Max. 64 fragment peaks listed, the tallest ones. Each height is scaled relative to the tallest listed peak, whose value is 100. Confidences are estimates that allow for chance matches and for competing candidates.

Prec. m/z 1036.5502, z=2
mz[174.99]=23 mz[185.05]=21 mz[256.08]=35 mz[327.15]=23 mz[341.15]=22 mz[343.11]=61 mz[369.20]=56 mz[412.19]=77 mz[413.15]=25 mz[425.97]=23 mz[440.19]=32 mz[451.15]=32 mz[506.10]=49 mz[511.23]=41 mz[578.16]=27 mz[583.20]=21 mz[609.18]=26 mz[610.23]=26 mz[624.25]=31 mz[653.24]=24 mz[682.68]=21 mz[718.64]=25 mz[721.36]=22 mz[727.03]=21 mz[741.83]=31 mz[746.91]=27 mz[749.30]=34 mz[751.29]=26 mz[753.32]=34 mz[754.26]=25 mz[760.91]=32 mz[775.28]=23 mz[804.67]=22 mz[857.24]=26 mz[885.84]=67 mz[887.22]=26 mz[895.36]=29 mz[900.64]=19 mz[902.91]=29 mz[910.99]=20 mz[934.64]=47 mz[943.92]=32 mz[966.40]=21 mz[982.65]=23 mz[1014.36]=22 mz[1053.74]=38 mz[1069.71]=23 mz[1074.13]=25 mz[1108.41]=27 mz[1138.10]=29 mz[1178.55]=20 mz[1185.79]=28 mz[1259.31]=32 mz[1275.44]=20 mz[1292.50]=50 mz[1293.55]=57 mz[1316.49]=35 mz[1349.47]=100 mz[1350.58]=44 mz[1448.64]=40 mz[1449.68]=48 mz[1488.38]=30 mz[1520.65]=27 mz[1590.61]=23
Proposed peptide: GVVIIAAVGNANQNSASYPAR (0.99)
Mods: none | Precursor error: +2.3 ppm | Matched intensity: 29% | Bonds covered: 11 of 20 | Observed mass: 2071.086 Da
Fragment annotation:
y_1	174.99
y_3	343.11
y_4	506.10
y_7	751.29
y_11	1178.55
y_12	1292.50
y_13	1349.47
y_14	1448.64
y_16	1590.61
b_3	256.08
b_4	369.20
b_7	624.25
y_12-NH3	1275.44
a_4	341.15
y_13 13C	1350.58

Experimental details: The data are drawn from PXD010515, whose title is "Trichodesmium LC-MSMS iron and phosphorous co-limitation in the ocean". organism=Trichodesmium erythraeum IMS101. Experimental condition: strain: IMS101. The proteins had been digested by trypsin. Source instrument: Orbitrap Fusion. MS2 resolution: low (0.5 m/z tolerance).